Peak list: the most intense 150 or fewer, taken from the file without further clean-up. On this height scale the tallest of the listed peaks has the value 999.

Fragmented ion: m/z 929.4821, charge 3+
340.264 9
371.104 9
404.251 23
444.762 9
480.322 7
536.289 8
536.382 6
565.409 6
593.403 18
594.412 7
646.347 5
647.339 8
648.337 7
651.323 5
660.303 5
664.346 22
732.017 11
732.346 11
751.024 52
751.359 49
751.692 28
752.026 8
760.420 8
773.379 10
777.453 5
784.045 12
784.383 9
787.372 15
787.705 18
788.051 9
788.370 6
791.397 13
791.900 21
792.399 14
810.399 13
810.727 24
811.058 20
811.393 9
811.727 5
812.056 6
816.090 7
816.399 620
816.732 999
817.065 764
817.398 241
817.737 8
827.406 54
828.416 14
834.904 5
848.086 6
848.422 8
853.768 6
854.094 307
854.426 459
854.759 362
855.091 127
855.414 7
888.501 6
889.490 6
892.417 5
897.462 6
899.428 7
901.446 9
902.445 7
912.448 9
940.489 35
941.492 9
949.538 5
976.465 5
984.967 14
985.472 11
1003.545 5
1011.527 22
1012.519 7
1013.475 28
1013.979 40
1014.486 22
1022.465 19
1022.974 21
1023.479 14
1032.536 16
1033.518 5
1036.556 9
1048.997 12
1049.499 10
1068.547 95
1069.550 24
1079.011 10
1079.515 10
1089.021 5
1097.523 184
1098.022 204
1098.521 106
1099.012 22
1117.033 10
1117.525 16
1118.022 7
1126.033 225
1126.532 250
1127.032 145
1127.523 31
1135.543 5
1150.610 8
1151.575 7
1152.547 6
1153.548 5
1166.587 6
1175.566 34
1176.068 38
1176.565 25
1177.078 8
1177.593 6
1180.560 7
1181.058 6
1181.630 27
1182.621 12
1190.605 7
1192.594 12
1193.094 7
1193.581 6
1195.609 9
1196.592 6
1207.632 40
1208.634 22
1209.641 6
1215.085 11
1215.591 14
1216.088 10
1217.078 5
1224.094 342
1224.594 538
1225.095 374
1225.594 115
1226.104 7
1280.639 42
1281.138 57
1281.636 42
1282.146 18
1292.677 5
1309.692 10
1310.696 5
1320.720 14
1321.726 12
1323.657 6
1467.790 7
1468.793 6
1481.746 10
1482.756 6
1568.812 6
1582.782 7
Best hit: LILPVGPAGGNQ[Deamidated]MLEQ[Deamidated]YDKLQDGSIK (confidence 50%); LILPVGPAGGN[Deamidated]Q[Deamidated]MLEQYDKLQDGSIK (confidence 20%); LILPVGPAGGN[Deamidated]QMLEQ[Deamidated]YDKLQDGSIK (confidence 20%)
From protein: Protein-L-isoaspartate(D-aspartate) O-methyltransferase (PCMT1, P22061) | Residues: 179-204 | Taxon: Homo sapiens
Interpreted peaks, assuming the first: 340.264 = b3; 404.251 = y4; 444.762 = y8²⁺; 536.382 = b5; 565.409 = a6; 593.403 = b6; 594.412 = b6 isotope; 647.339 = y6; 648.337 = y6 isotope; 760.420 = y7; 816.399 = y23³⁺; 816.732 = y23³⁺ isotope; 817.065 = y23³⁺ 2nd isotope; 817.398 = y23³⁺ 3rd isotope; 854.094 = y24³⁺; 854.426 = y24³⁺ isotope; 854.759 = y24³⁺ 2nd isotope; 855.091 = y24³⁺ 3rd isotope; 899.428 = y15²⁺; 984.967 = y17²⁺; 985.472 = y17²⁺ isotope; 1003.545 = y9; 1013.475 = y18²⁺; 1013.979 = y18²⁺ isotope; 1014.486 = y18²⁺ 2nd isotope; 1048.997 = y19²⁺; 1049.499 = y19²⁺ isotope; 1097.523 = y20²⁺; 1098.022 = y20²⁺ isotope; 1098.521 = y20²⁺ 2nd isotope; 1117.033 = y21-H2O²⁺; 1117.525 = y21-NH3²⁺; 1118.022 = y21-NH3²⁺ isotope; 1126.033 = y21²⁺; 1126.532 = y21²⁺ isotope; 1127.032 = y21²⁺ 2nd isotope; 1175.566 = y22²⁺; 1176.068 = y22²⁺ isotope; 1176.565 = y22²⁺ 2nd isotope; 1215.085 = y23-H2O²⁺; 1215.591 = y23-H2O²⁺ isotope; 1216.088 = y23-H2O²⁺ 2nd isotope; 1224.094 = y23²⁺; 1224.594 = y23²⁺ isotope; 1225.095 = y23²⁺ 2nd isotope; 1225.594 = y23²⁺ 3rd isotope; 1280.639 = y24²⁺; 1281.138 = y24²⁺ isotope; 1281.636 = y24²⁺ 2nd isotope; 1282.146 = y24²⁺ 3rd isotope

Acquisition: Species of origin: Homo sapiens. The sample: material: cerebral cortex; time: adult. Digestion enzyme: trypsin. Which instrument and fragmentation? LTQ Orbitrap Velos and CID.